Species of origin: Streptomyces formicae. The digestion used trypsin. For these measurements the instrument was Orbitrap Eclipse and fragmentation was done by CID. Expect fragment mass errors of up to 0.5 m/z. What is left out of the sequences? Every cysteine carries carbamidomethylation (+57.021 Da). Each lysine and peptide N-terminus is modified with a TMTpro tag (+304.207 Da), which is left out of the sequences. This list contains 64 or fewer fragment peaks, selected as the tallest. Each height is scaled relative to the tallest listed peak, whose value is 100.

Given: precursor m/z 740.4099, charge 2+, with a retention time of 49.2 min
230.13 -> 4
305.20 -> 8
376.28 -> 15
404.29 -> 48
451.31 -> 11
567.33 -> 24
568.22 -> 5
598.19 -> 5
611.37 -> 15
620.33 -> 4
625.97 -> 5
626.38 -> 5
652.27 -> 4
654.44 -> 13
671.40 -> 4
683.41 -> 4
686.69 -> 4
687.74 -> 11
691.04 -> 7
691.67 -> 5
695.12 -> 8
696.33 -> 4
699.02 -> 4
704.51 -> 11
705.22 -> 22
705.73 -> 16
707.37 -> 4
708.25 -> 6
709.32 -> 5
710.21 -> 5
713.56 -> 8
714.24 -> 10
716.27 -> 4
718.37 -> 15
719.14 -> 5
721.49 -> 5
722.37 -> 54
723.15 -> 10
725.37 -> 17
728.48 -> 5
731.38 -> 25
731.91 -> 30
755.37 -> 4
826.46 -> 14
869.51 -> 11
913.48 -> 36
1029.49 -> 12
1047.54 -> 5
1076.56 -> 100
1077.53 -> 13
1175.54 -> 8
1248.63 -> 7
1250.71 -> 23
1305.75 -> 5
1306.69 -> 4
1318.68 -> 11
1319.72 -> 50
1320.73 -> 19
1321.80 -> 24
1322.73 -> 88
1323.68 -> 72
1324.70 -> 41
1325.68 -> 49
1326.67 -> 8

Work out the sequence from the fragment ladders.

Precursor record: m/z 740.4099 | charge 2+ | neutral mass 1478.805 Da.

y series, C-terminal residue first, counted from water plus a proton (19.018):
y1 451.31: +432.29 = K(+304.21)
y2 611.37: +160.06 = C(+57.02)
y3 725.37: +114.00 = N
y4 826.46: +101.09 = T
y5 913.48: +87.02 = S
y6 1076.56: +163.08 = Y
Step from the final y ion to the whole peptide (MH+): 403.25 = V with the terminal +304.21

b series (read from the N-terminus; start 1.007, a proton):
b1 404.29: +403.28 = V with the terminal +304.21
b2 567.33: +163.04 = Y
b3 654.44: +87.11 = S
b4 755.37: +100.93 = T
b5 869.51: +114.14 = N
b6 1029.49: +159.98 = C(+57.02)
From the last b ion to the whole peptide (MH+ - H2O): 432.31 = K(+304.21)

With a calculated mass of 1478.805 Da, VYSTNCK is the matched peptide.

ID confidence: confident, 99%
Peak assignments: 376.28 a1 | 404.29 b1 | 451.31 y1 | 567.33 b2 | 568.22 b2 iso1 | 611.37 y2 | 626.38 a3 | 654.44 b3 | 707.37 y3-H2O | 725.37 y3 | 731.38 prec-H2O++ | 755.37 b4 | 826.46 y4 | 869.51 b5 | 913.48 y5 | 1029.49 b6 | 1076.56 y6 | 1077.53 y6 iso1